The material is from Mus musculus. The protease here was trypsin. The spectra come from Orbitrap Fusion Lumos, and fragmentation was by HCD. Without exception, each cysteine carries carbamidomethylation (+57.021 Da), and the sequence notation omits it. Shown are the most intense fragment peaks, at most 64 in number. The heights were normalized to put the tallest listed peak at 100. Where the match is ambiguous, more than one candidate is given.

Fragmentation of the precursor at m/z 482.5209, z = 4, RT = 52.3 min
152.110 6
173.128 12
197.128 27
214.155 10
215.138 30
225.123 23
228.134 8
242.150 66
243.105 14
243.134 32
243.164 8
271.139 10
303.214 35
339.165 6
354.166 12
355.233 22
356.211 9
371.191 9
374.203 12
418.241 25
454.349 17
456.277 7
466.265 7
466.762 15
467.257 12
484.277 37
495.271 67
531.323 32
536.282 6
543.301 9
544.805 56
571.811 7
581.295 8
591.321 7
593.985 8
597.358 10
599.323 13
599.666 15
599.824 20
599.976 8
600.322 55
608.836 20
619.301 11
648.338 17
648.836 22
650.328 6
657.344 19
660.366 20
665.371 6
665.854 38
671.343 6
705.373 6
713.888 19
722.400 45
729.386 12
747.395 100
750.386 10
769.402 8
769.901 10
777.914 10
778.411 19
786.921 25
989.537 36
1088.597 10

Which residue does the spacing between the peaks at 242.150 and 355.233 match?
Delta = 113.083; match: leucine or isoleucine (L/I) (residue mass 113.084).

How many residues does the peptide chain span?
Peptide length = 15 residues.

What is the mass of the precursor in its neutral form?
Result 1926.054 Da; calc: (m/z − 1.00728) × 4.

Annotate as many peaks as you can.
303.21 y2 +RK
152.11 y2²⁺
418.24 y3 +D
531.32 y4 +I
660.37 y5 +E
747.40 y6 +S
374.20 y6²⁺
989.54 y7 +K[+114.0429]
495.27 y7²⁺
1088.60 y8 +V
544.81 y8²⁺
608.84 y9²⁺ +Q
665.85 y10²⁺ +N
722.40 y11²⁺ +L
786.92 y12²⁺ +E
242.15 b2 +IQ
355.23 b3 +L
484.28 b4 +E
597.36 b5 +L
729.39 y6-H2O
599.82 y9-H2O²⁺
600.32 y9-NH3²⁺
657.34 y10-NH3²⁺
713.89 y11-NH3²⁺
777.91 y12-H2O²⁺
778.41 y12-NH3²⁺
225.12 b2-NH3
466.27 b4-H2O
467.26 b4-NH3
214.16 a2
456.28 a4
215.14 int. LE-CO
228.13 int. LN
243.13 int. LE
371.19 int. QLE

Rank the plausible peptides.
IQLELNQVK[+114.0429]SEIDRK, 0.99

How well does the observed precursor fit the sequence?
+0.5 ppm, based on a calculated m/z of 482.5206.

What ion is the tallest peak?
The peak at m/z 747.395 is the ion y6, which here means the last 6 residues (SEIDRK), charge 1+.

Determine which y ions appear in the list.
y2, y3, y4, y5, y6, y7, y8, y9, y10, y11 and y12.